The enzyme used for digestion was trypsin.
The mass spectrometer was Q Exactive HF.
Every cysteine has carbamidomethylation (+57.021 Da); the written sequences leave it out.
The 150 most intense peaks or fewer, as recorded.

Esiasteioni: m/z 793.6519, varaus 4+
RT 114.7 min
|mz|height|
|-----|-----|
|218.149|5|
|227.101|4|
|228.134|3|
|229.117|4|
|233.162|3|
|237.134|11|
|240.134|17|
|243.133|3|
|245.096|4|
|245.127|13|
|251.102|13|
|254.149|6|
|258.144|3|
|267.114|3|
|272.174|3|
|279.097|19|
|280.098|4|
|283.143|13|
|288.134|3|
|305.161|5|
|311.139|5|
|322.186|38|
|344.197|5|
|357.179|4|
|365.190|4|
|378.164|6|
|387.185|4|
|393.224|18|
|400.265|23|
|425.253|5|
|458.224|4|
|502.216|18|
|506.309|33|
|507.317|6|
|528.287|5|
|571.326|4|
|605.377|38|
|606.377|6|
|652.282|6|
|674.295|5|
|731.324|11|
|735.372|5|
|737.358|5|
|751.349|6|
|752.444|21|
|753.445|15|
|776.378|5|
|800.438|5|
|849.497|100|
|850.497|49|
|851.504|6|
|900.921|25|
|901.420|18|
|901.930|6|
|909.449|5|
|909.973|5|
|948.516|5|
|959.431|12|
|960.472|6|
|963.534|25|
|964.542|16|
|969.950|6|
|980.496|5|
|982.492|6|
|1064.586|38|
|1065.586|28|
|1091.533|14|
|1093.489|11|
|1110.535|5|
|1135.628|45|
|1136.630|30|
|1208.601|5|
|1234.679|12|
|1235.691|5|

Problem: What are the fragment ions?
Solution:
- 229.117: LD internal
- 237.134: VH internal
- 240.134: b2-H2O
- 245.127: PF internal
- 258.144: b2
- 305.161: y2-NH3
- 322.186: y2
- 344.197: PFV internal
- 357.179: AGLD internal
- 387.185: b3
- 393.224: y3
- 425.253: y7++
- 502.216: b4
- 506.309: y4
- 605.377: y5
- 606.377: y5 13C
- 674.295: b6
- 731.324: b7
- 752.444: y6
- 753.445: y6 13C
- 849.497: y7
- 850.497: y7 13C
- 851.504: y7 13C2
- 900.921: b17++
- 901.420: b17++ 13C
- 901.930: b17++ 13C2
- 959.431: b9
- 963.534: y8
- 964.542: y8 13C
- 1064.586: y9
- 1065.586: y9 13C
- 1135.628: y10
- 1136.630: y10 13C

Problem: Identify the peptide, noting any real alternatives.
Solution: KEEDTAGLDSTFNHGVVHVATNPFVLAFR [99%]

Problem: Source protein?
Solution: Elongation factor Ts, mitochondrial (LOC100797166, I1J7Z7), residues 328 to 356.

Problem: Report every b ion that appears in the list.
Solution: b2, b3, b4, b6, b7, b9 and b17.